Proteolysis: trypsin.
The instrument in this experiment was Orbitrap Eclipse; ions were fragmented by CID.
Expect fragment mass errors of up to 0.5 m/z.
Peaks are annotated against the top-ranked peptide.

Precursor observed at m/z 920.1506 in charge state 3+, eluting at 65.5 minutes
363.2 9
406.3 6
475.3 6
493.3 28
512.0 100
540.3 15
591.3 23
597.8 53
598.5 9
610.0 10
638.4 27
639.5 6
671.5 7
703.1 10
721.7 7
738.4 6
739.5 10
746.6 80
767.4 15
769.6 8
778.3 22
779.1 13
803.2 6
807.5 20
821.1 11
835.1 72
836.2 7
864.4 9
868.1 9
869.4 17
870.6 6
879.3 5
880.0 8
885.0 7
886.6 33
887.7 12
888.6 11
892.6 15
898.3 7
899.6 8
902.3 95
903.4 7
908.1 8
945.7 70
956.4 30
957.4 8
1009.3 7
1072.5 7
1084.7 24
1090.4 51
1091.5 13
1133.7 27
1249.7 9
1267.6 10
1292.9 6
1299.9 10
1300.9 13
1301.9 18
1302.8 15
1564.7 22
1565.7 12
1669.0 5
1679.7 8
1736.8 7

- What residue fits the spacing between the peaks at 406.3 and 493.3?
  Subtraction gives 87.0, which matches the residue mass of serine (S) (87.0).

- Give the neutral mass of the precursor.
  2757.430 Da, calculated as (m/z − 1.00728) × 3.

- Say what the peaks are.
  363.2 = y6²⁺ | 512.0 = y9²⁺ | 610.0 = y11²⁺ | 638.4 = y12²⁺ | 703.1 = y13²⁺ | 746.6 = y14²⁺ | 803.2 = y15²⁺ | 902.3 = y17²⁺ | 945.7 = y18²⁺ | 1133.7 = y21²⁺ | 406.3 = b1 | 493.3 = b2 | 869.4 = b5 | 956.4 = b6 | 1267.6 = b9 | 1736.8 = b14 | 1292.9 = b22²⁺ | 475.3 = b2-H2O | 957.4 = b6+i

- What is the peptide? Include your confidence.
  [TMTpro]-TSPC[Trioxidation]QSPTISEGPVPSLPIRPSR
Posterior probability: 90%

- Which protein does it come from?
  Synaptojanin-1 (SYNJ1, O43426), residues 1048 to 1070.

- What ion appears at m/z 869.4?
  That peak, m/z 869.4, is b5: the first 5 residues (TSPCQ), charge 1+.

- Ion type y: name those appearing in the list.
  y6, y9, y11, y12, y13, y14, y15, y17, y18 and y21.